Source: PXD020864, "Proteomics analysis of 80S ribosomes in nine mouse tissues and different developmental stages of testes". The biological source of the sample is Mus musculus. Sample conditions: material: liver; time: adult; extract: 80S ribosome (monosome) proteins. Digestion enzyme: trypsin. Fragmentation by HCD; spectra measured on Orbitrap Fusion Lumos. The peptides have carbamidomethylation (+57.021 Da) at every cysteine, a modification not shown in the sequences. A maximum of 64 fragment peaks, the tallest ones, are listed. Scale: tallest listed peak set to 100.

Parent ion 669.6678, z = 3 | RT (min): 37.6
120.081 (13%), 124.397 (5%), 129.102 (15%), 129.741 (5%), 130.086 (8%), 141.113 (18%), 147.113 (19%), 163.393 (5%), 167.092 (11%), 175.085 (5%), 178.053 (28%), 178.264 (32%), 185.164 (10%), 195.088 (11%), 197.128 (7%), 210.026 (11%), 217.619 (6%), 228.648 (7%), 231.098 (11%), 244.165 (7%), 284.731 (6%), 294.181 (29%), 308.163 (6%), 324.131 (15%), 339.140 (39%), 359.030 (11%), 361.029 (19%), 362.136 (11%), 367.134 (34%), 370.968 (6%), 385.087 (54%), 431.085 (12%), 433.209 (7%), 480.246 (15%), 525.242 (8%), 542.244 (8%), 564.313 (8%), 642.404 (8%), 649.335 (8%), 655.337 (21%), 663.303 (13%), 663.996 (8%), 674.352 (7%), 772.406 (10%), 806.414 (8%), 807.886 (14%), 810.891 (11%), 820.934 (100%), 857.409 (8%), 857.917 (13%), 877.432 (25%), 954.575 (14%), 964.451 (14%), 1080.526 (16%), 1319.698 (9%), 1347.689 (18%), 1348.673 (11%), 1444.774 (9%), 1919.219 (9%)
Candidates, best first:
1) [+43.0058]-EGHPVTSEPSRPEPAVFK (prob. 35%)
Neutral mass: 2005.982 Da
Marked peaks: imm(F) 120.081 | y1-H2O 129.102 | y1-NH3 130.086 | y1 147.113 | y3 2+ 197.128 | y2 294.181 | a3 339.140 | b3 367.134 | y10 2+ 564.313 | p-NH3 3+ 663.996 | y14 2+ 772.406 | b15 2+ 807.886 | y15 2+ 820.934 | b16 2+ 857.409 | b16 2+ 13C 857.917